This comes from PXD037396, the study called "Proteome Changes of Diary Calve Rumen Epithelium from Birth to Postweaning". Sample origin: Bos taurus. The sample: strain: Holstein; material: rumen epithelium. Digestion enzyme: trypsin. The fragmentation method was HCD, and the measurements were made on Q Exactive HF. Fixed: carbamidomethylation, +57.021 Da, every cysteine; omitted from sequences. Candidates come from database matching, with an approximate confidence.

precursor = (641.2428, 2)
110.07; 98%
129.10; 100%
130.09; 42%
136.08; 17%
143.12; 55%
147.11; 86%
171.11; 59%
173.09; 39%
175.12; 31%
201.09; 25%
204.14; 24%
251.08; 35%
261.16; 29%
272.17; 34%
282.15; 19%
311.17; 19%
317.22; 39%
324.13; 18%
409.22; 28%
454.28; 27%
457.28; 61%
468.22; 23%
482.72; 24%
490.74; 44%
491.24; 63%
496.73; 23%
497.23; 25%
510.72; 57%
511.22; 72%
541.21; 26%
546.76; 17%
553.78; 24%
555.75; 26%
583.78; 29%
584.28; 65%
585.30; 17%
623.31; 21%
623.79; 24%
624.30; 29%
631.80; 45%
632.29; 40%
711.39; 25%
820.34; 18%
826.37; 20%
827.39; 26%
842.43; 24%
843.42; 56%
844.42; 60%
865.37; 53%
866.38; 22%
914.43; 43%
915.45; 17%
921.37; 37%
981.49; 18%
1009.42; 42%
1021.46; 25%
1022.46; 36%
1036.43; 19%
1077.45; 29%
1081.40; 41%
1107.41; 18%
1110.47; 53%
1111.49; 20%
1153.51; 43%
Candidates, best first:
#1 AECTAEQCYK, carrying a sodium ion in place of a proton (+21.982 Da) at an undetermined site | 0.35
Precursor neutral mass: 1280.471 Da
Peak annotations:
110.07; 98% = n/a
129.10; 100% = y1-H2O
130.09; 42% = y1-NH3
136.08; 17% = immonium Y
143.12; 55% = n/a
147.11; 86% = y1
171.11; 59% = n/a
173.09; 39% = a2
175.12; 31% = n/a
201.09; 25% = b2
204.14; 24% = n/a
251.08; 35% = n/a
261.16; 29% = n/a
272.17; 34% = n/a
282.15; 19% = n/a
311.17; 19% = n/a
317.22; 39% = n/a
324.13; 18% = n/a
409.22; 28% = n/a
454.28; 27% = n/a
457.28; 61% = n/a
468.22; 23% = n/a
482.72; 24% = n/a
490.74; 44% = n/a
491.24; 63% = n/a
496.73; 23% = n/a
497.23; 25% = n/a
510.72; 57% = n/a
511.22; 72% = n/a
541.21; 26% = y8++
546.76; 17% = n/a
553.78; 24% = n/a
555.75; 26% = n/a
583.78; 29% = n/a
584.28; 65% = n/a
585.30; 17% = n/a
623.31; 21% = n/a
623.79; 24% = n/a
624.30; 29% = n/a
631.80; 45% = n/a
632.29; 40% = n/a
711.39; 25% = n/a
820.34; 18% = n/a
826.37; 20% = n/a
827.39; 26% = n/a
842.43; 24% = n/a
843.42; 56% = n/a
844.42; 60% = n/a
865.37; 53% = n/a
866.38; 22% = n/a
914.43; 43% = n/a
915.45; 17% = n/a
921.37; 37% = y7
981.49; 18% = n/a
1009.42; 42% = n/a
1021.46; 25% = n/a
1022.46; 36% = n/a
1036.43; 19% = n/a
1077.45; 29% = n/a
1081.40; 41% = y8
1107.41; 18% = n/a
1110.47; 53% = n/a
1111.49; 20% = n/a
1153.51; 43% = n/a